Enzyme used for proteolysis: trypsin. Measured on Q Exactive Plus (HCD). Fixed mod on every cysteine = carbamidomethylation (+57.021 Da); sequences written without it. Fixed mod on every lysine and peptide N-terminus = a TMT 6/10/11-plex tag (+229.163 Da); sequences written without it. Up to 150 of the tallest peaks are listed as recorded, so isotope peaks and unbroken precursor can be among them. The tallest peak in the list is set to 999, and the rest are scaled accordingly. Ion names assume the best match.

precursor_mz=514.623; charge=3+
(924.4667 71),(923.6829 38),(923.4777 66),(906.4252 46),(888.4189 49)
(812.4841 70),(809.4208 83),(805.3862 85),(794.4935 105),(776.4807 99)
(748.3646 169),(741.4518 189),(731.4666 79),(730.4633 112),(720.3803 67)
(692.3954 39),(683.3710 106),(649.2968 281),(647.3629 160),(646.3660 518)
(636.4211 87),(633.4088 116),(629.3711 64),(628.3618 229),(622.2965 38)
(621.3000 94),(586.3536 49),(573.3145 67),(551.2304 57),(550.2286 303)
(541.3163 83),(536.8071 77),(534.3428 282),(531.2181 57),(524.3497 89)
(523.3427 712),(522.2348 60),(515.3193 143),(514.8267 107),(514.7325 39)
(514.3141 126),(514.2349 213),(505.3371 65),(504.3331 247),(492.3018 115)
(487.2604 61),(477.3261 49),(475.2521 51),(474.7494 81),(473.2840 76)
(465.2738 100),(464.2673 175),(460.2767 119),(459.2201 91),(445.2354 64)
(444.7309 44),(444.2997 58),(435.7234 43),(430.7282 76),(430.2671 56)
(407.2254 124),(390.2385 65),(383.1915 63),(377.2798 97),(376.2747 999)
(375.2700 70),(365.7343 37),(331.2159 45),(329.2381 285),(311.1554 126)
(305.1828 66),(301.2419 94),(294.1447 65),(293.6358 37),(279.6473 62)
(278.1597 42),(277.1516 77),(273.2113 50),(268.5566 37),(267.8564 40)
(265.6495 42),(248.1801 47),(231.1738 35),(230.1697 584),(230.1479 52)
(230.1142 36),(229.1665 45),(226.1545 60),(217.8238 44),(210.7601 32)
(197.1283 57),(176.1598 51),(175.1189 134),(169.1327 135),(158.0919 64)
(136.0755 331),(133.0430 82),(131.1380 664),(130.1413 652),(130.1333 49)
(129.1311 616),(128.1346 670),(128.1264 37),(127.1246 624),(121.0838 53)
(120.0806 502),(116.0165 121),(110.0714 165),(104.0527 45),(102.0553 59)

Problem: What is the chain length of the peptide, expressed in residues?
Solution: The peptide has 9 residues.

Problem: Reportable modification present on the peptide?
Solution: No modifications to list.

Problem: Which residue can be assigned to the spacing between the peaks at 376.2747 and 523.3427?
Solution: The peaks are 147.0680 apart, matching phenylalanine (F) with residue mass 147.0684.

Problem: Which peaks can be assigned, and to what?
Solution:
Imm-F: 120.0806
Imm-F 13C: 121.0838
tag reporter: 127.1246
tag reporter: 128.1264
tag reporter: 128.1346
tag reporter: 129.1311
tag reporter: 130.1333
tag reporter: 130.1413
tag reporter: 131.1380
Imm-C(cam): 133.0430
whole tag: 230.1697
whole tag 13C: 231.1738
y1: 376.2747
y1 13C: 377.2798
a2: 522.2348
y2: 523.3427
y2 13C: 524.3497
b2: 550.2286
b2 13C: 551.2304
a3: 621.3000
y3: 636.4211
b3: 649.2968
b4: 748.3646
y5-H2O: 776.4807
y5: 794.4935
b5: 805.3862
b6-H2O: 888.4189
b6: 906.4252

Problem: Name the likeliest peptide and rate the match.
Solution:
  CCVVGTLFK (99%)
Probable co-eluting peptide: VMPALAPVGTK/3 at m/z 514.65, with b2 460.2767, y3 534.3428, b4 628.3618, y4 633.4088, y5 730.4633, b5 741.4518, b6 812.4841